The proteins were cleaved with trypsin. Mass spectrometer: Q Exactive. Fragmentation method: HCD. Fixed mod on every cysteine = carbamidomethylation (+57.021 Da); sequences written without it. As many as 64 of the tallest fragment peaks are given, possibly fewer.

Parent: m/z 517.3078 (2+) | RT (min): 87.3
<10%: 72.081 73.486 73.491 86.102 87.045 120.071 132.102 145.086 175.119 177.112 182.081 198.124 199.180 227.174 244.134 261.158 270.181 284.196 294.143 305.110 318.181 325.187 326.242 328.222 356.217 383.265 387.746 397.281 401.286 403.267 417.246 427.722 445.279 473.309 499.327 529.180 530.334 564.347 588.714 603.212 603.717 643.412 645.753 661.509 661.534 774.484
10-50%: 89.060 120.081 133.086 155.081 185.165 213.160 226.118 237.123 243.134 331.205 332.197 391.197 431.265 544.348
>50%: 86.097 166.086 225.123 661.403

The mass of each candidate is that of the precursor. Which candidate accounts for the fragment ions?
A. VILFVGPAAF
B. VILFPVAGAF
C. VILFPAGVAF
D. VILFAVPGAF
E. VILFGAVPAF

Answer: D

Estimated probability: 0.99
Identified fragments: 72.081 -> immonium V, 86.097 -> immonium L/I, 120.081 -> immonium F, 166.086 -> y1, 185.165 -> a2, 213.160 -> b2, 226.118 -> int(PGA), 237.123 -> y2, 294.143 -> y3, 318.181 -> int(FAV), 325.187 -> int(AVPG), 326.242 -> b3, 332.197 -> int(LFA), 391.197 -> y4, 431.265 -> int(LFAV), 445.279 -> int(ILFA), 473.309 -> b4, 544.348 -> b5, 643.412 -> b6